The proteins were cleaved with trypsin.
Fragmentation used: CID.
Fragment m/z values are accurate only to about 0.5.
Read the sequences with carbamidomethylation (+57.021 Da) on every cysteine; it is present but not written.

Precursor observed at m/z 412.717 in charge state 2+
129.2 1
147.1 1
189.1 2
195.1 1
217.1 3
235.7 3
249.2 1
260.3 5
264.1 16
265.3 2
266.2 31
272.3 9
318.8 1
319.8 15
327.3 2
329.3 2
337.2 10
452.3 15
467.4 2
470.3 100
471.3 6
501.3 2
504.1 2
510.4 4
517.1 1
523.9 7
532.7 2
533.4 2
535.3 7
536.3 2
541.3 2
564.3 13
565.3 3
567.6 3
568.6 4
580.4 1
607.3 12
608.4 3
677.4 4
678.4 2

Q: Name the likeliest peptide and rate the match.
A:
  EGPAPTPR (confidence 0.99)

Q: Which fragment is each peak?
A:
  235.7 y(4)^2+
  266.2 b(3)-H2O
  272.3 y(2)
  319.8 y(6)^2+
  337.2 b(4)-H2O
  452.3 b(5)
  470.3 y(4)
  471.3 y(4) isotope
  535.3 b(6)-H2O
  536.3 b(6)-H2O isotope
  677.4 y(7)-H2O

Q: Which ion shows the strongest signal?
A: The peak at m/z 470.3 is the ion y(4), which here means the last 4 residues (PTPR), charge 1+.